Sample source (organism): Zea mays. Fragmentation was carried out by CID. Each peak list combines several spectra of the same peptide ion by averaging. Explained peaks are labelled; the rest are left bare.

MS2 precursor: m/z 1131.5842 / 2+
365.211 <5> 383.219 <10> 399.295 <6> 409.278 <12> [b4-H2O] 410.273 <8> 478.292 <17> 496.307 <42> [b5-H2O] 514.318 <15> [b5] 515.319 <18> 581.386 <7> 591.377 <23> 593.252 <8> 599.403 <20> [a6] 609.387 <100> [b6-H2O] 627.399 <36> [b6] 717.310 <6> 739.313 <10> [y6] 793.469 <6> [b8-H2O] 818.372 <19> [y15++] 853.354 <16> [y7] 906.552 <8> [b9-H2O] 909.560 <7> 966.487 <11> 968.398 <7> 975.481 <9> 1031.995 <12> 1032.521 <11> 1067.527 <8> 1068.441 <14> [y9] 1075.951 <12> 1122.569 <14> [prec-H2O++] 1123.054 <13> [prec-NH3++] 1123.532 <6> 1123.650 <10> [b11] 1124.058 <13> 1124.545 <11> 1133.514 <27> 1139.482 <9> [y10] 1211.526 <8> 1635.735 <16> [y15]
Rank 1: SILLSLPSLQAATNNFDESNK (90%)
Formula: C98H160N26O35
Monoisotopic mass: 2261.1539 Da
Order not shown by the fragments: S1-S5, P7-A11, T13-N14, F16-K21